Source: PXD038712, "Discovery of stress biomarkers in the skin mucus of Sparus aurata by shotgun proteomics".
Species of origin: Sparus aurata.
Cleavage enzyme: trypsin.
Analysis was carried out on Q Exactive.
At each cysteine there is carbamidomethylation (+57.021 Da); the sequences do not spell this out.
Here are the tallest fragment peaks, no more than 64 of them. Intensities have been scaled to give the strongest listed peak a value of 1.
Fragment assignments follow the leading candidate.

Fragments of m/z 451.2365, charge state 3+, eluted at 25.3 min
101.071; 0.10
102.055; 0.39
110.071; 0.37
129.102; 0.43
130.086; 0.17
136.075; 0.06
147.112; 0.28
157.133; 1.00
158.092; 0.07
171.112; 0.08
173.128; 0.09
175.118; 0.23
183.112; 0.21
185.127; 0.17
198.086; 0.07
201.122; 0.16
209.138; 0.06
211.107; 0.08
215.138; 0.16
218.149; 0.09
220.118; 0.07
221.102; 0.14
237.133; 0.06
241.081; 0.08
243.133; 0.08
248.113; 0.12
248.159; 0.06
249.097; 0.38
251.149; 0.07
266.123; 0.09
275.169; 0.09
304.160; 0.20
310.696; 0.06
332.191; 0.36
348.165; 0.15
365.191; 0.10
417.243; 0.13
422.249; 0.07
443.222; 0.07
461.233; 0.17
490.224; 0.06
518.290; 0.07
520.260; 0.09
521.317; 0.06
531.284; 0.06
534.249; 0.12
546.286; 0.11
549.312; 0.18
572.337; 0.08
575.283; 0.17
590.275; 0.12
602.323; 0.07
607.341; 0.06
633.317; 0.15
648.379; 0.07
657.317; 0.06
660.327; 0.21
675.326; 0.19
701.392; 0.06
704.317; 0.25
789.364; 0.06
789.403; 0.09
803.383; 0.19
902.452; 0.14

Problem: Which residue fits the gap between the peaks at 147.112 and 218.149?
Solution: Observed 71.037, residue mass 71.037, matched to alanine (A).

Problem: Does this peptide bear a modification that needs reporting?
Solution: No modifications to list.

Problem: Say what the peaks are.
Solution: 101.07 immonium Q, 102.06 immonium E, 110.07 immonium H, 129.10 y1-18, 130.09 y1-17, 147.11 y1, 157.13 a2, 185.13 b2, 201.12 y2-17, 209.14 int. HV-28, 218.15 y2, 237.13 int. HV, 266.12 int. QH, 275.17 y3, 332.19 y4, 365.19 int. QHV, 443.22 y5-18, 461.23 y5, 520.26 y10^2+, 521.32 a5, 549.31 b5, 575.28 y11-18^2+, 590.28 y6, 648.38 b6, 704.32 y7, 803.38 y8, 902.45 y9

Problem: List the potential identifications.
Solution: AIQHVVNEEGGAK
Certainty: confident, 99%